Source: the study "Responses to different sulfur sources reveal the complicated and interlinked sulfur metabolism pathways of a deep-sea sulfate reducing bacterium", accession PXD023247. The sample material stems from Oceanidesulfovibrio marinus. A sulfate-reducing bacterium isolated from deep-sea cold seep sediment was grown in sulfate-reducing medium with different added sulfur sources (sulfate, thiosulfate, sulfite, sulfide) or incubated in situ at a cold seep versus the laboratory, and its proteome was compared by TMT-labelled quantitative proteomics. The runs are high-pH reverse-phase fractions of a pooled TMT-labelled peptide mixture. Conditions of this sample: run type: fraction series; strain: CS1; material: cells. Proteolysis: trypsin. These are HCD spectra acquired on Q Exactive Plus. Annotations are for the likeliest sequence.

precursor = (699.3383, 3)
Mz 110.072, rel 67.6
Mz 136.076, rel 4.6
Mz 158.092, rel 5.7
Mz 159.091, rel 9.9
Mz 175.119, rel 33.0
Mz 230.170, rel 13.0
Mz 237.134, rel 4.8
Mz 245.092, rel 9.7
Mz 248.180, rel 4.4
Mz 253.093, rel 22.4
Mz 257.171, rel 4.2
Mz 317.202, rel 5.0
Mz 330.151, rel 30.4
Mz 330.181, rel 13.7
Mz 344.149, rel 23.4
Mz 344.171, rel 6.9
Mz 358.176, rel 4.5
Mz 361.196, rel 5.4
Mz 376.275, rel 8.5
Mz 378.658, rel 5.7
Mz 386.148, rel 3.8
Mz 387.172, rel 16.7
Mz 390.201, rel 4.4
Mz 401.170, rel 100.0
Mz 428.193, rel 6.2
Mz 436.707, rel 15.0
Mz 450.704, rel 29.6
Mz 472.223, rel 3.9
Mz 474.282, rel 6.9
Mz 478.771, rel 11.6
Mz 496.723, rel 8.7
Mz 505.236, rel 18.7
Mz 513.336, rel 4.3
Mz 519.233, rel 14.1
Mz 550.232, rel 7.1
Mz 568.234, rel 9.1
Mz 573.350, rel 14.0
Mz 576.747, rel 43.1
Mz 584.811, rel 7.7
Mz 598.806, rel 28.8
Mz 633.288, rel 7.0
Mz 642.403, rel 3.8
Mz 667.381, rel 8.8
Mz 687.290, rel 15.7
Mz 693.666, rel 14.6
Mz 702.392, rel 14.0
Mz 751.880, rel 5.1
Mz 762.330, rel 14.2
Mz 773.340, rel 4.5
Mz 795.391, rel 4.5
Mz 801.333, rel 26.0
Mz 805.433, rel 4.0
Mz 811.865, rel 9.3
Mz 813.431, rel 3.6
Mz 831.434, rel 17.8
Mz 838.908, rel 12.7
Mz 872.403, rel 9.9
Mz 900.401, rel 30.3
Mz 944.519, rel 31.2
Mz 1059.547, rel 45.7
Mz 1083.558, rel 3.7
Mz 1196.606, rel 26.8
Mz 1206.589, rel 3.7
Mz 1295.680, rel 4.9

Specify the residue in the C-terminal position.
Arginine, i.e. R.

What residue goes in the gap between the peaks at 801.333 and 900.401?
It works out to 99.068, which fits valine (V) (residue mass 99.068).

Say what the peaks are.
175.119 is y1 +R; 361.196 is y2 +W; 474.282 is y3 +L; 573.350 is y4 +V; 702.392 is y5 +E; 831.434 is y6 +E; 944.519 is y7 +L; 1059.547 is y8 +D; 1196.606 is y9 +H; 598.806 is y9++; 1295.680 is y10 +V; 390.201 is b1 +(tmt)-C(cam); 550.232 is b2 +C(cam); 687.290 is b3 +H; 344.149 is b3++; 801.333 is b4 +N; 401.170 is b4++; 900.401 is b5 +V; 450.704 is b5++; 519.233 is b6++ +H; 576.747 is b7++ +D; 633.288 is b8++ +L; 762.330 is b10++ +EE; 811.865 is b11++ +V; 158.092 is y1-NH3; 344.171 is y2-NH3; 813.431 is y6-H2O; 568.234 is b7-NH3++; 773.340 is a4; 872.403 is a5; 693.666 is p-NH3+++; 237.134 is int(VH); 253.093 is int(HD); 110.072 is imm H; 159.091 is imm W; 230.170 is whole tag

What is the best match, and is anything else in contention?
#1 (tmt)-C(cam)C(cam)HNVHDLEEVLWR [0.99]